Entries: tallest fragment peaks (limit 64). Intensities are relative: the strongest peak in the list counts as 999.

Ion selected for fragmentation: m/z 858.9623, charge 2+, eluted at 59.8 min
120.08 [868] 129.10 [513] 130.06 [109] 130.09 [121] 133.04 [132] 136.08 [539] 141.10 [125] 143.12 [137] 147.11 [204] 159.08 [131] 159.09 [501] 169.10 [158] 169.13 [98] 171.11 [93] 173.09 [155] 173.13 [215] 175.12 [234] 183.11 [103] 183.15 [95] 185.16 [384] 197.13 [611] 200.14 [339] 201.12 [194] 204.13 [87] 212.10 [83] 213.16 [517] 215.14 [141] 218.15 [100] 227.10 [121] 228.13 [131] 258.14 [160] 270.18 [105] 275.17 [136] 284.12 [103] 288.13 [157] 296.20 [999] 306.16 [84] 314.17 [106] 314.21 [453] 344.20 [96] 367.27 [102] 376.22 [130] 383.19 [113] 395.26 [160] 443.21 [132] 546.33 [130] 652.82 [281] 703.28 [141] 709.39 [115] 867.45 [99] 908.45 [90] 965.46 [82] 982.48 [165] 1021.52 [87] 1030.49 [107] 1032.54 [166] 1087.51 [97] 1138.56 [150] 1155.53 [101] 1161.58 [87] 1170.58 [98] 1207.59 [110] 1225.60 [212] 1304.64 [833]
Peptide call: VLTVPE[+57.0215]LTQQAFDAK
Match confidence: 70%
Alternative assignments: -
Observed mass: 1715.910 Da
Peaks accounted for:
120.08 [868](F immonium) 129.10 [513](y1-H2O) 130.06 [109](?) 130.09 [121](y1-NH3) 133.04 [132](?) 136.08 [539](?) 141.10 [125](?) 143.12 [137](?) 147.11 [204](y1) 159.08 [131](?) 159.09 [501](?) 169.10 [158](?) 169.13 [98](int. VP-CO) 171.11 [93](?) 173.09 [155](?) 173.13 [215](?) 175.12 [234](?) 183.11 [103](?) 183.15 [95](?) 185.16 [384](a2) 197.13 [611](int. VP) 200.14 [339](y2-H2O) 201.12 [194](y2-NH3) 204.13 [87](?) 212.10 [83](?) 213.16 [517](b2) 215.14 [141](int. LT) 218.15 [100](y2) 227.10 [121](?) 228.13 [131](?) 258.14 [160](?) 270.18 [105](?) 275.17 [136](?) 284.12 [103](int. PE[+57.0215]) 288.13 [157](?) 296.20 [999](b3-H2O) 306.16 [84](?) 314.17 [106](?) 314.21 [453](b3) 344.20 [96](?) 367.27 [102](?) 376.22 [130](?) 383.19 [113](int. VPE[+57.0215]) 395.26 [160](b4-H2O) 443.21 [132](?) 546.33 [130](?) 652.82 [281](y11++) 703.28 [141](?) 709.39 [115](?) 867.45 [99](?) 908.45 [90](y8) 965.46 [82](?) 982.48 [165](?) 1021.52 [87](y9) 1030.49 [107](?) 1032.54 [166](?) 1087.51 [97](?) 1138.56 [150](?) 1155.53 [101](?) 1161.58 [87](?) 1170.58 [98](?) 1207.59 [110](y10) 1225.60 [212](?) 1304.64 [833](y11)

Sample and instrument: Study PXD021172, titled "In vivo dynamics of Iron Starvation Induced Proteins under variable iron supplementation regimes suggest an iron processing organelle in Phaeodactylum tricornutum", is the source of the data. Derived from Phaeodactylum tricornutum. The sample: material: cells. Proteins were proteolysed with trypsin. Acquired on Q Exactive Plus.